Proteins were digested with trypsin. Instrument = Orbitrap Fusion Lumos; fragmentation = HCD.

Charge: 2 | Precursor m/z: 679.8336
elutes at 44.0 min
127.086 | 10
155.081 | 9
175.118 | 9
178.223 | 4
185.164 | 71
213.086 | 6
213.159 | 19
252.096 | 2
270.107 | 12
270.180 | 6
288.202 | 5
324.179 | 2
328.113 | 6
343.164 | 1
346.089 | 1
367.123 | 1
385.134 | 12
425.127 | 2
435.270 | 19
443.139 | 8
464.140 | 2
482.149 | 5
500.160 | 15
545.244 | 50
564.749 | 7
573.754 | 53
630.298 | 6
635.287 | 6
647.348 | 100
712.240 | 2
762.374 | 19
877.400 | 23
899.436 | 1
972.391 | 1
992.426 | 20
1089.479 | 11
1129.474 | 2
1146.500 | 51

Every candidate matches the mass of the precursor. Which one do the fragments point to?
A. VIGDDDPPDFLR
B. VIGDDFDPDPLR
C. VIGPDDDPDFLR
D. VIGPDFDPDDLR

The peptide is VIGPDDDPDFLR (C). Match counts for b and y ions: 11 for A, 9 for B, 14 for C and 11 for D.

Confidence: 0.99
Marked peaks: 127.086 is int GP-CO, 155.081 is int GP, 175.118 is y1, 185.164 is a2, 213.086 is int PD, 213.159 is b2, 270.107 is int GPD, 270.180 is b3, 288.202 is y2, 328.113 is int PDD, 346.089 is int DDD, 385.134 is int GPDD, 435.270 is y3, 443.139 is int PDDD, 545.244 is y9++, 564.749 is y10-H2O++, 573.754 is y10++, 630.298 is y11++, 647.348 is y5, 762.374 is y6, 877.400 is y7, 992.426 is y8, 1089.479 is y9, 1129.474 is y10-NH3, 1146.500 is y10